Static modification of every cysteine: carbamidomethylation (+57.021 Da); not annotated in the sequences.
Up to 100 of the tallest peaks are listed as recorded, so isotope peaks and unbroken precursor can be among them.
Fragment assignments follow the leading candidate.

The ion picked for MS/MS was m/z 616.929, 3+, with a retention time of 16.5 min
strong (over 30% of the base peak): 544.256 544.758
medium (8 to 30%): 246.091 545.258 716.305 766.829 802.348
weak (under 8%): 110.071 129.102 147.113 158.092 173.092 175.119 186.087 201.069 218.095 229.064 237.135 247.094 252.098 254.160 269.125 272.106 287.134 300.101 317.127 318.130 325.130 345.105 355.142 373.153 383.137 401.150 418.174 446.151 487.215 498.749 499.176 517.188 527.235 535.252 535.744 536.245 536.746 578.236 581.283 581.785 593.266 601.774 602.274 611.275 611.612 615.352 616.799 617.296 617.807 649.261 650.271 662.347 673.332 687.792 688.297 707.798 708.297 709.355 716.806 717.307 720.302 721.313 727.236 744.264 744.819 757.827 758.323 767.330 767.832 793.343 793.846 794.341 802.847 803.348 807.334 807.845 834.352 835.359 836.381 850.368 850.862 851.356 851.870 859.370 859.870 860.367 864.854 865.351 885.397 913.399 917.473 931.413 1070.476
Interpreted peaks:
y1	175.12
y5	578.24
y7	720.30
y8	834.35
y10++	544.26
y11++	601.77
y13++	687.79
y14++	716.31
y15++	766.83
y16++	802.35
y17++	859.37
b2	246.09
b3	317.13
b4	418.17
y1-NH3	158.09
y2-NH3	287.13
y9-NH3++	487.22
y10-NH3	1070.48
y10-H2O++	535.25
y10-NH3++	535.74
y14-NH3++	707.80
y15-H2O++	757.83
y15-NH3++	758.32
y16-H2O++	793.34
y17-H2O++	850.37
y17-NH3++	850.86
b2-NH3	229.06
b3-NH3	300.10
b4-NH3	401.15
b8-H2O	744.26
a2	218.10
int(AT)	173.09
int(NA)	186.09
int(PR)	254.16
int(GGDD)	345.11
b2 isotope	247.09
b3 isotope	318.13
y10-NH3++ isotope	536.25
y10-NH3++ 2nd isotope	536.75
y10++ isotope	544.76
y10++ 2nd isotope	545.26
y11++ isotope	602.27
y13++ isotope	688.30
y14-NH3++ isotope	708.30
y14++ isotope	716.81
y14++ 2nd isotope	717.31
y15++ isotope	767.33
y15++ 2nd isotope	767.83
y16-H2O++ isotope	793.85
y16-H2O++ 2nd isotope	794.34
y16++ isotope	802.85
y16++ 2nd isotope	803.35
y8 isotope	835.36
y17++ isotope	859.87
y17++ 2nd isotope	860.37
Peptide call: MNATGGDDPRNAAGGCER (secure)
PTMs: only the fixed ones | Monoisotopic mass: 1847.7639 Da | Explained intensity: 88% | Neutral mass: 1847.765 Da | Residues whose order the peaks leave open: G6-D7, P9-R10, G14-E17

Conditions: Experimental condition: run type: standard. Fragmentation mode: HCD. Material: synthetic peptides.